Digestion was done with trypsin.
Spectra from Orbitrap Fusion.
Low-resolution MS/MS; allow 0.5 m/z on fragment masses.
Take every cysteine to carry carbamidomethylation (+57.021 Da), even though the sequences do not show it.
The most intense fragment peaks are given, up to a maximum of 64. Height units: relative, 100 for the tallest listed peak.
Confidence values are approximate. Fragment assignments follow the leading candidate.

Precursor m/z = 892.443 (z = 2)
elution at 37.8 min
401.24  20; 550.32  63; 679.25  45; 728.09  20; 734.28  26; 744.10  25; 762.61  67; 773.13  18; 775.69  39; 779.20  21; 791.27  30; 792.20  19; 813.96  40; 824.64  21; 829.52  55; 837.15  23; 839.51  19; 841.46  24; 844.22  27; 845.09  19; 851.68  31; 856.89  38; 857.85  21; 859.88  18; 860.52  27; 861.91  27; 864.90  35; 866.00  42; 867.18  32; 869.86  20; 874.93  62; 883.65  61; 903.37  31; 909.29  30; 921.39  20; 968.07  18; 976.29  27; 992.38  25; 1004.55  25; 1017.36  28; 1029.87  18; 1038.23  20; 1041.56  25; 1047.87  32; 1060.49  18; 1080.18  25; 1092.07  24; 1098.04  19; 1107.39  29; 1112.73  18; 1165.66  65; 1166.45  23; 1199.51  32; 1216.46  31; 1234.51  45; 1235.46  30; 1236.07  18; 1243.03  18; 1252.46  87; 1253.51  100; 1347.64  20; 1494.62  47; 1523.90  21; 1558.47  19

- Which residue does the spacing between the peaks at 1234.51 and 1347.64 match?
  The step is 113.13; leucine or isoleucine (L/I) has residue mass 113.08 and matches it.

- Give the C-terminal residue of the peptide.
  Arginine, symbol R.

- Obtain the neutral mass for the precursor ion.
  That works out to 1782.871 Da: (m/z − 1.00728) × 2.

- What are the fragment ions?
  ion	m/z
y4	550.32
y5 +E	679.25
y7 +EL	921.39
y10 +SDE	1252.46
y13²⁺ +SAL	762.61
b7	734.28
b9 +EE	992.38
b11 +LE	1234.51
b12 +I	1347.64
b13 +F	1494.62
b4-H2O	401.24
b11-H2O	1216.46
precursor-H2O²⁺	883.65
b11 isotope	1235.46

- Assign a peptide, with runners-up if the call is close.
  - FLSALSDEELEIFDR, 99%

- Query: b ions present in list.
  b7, b9, b11, b12 and b13.

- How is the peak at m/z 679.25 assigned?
  mz=679.25; ion=y5; description=the last 5 residues (EIFDR), charge 1+

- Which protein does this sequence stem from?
  HTH marR-type domain-containing protein (B2M23_17925, A0AAC9QWD1), residues 126 to 140.

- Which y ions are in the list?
  y4, y5, y7, y10 and y13.